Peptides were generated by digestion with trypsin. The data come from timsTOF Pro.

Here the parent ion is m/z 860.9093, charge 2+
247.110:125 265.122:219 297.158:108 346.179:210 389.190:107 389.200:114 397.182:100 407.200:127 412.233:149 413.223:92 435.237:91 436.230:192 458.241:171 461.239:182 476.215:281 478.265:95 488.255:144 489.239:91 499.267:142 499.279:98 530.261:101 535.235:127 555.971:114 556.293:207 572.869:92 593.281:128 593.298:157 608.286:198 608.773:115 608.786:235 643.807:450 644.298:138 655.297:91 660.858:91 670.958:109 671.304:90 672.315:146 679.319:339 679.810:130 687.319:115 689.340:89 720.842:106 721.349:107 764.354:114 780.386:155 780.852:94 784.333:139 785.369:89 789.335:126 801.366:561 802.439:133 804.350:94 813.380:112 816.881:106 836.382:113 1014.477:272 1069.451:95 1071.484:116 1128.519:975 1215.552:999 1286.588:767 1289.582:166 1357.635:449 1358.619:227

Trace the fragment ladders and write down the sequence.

Precursor m/z 860.9093, charge 2+, neutral mass 1719.804 Da.

In the y series, reading runs from the C-terminus and begins at water plus a proton (19.018):
y? 412.233: +393.215 = a gap that this step does not resolve
y? 499.267: +87.034 = S
y? 556.293: +57.026 = G
y? 687.319: +131.026 = M
y? 801.366: +114.047 = N
y? 1014.477: +213.111 = a gap (could be G + R, or N + V, in either order)
y? 1071.484: +57.007 = G
y? 1128.519: +57.035 = G
y? 1215.552: +87.033 = S
y? 1286.588: +71.036 = A
y? 1357.635: +71.047 = A
Spacing between the final y ion and MH+: 363.18 = a gap that this step does not resolve

b series, N-terminal end first, starting from the mass of a proton (1.007):
b2 265.122: +264.115 = a gap (could be T + Y, in either order)
b? 593.298: +328.176 = a gap that this step does not resolve
b? 764.354: +171.056 = a gap (could be G + N, in either order)

Across the two ladders, b 265.122 to the complement of y 1357.635: 99.06 = V
Across the two ladders, b 764.354 to the complement of y 1014.477: 57.01 = G
Across the two ladders, b 764.354 to the complement of y 801.366: 156.10 = a gap (could be R, or G + V, in either order)

Result: <264.115>VAASGGG<156.10>NMGS<393.215>, incomplete where a mass is shown.

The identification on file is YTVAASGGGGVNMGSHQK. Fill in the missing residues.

YT weighs 264.111, for the gap of 264.115.
GV weighs 156.090, for the gap of 156.10.
HQK weighs 393.212, for the gap of 393.215.
Peptide mass: 1719.800 Da (calculated).

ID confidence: 99%
Assigned peaks:
b2-18: 247.110
b2: 265.122
b3-18: 346.179
y3: 412.233
b5-18: 488.255
y4: 499.267
y5: 556.293
b6: 593.298
y13^2: 608.286
y13^2+i: 608.786
y14^2: 643.807
y15^2: 679.319
y6: 687.319
b9: 764.354
y7-17: 784.333
y7: 801.366
y10: 1014.477
y11: 1071.484
y12: 1128.519
y13: 1215.552
y14: 1286.588
y15: 1357.635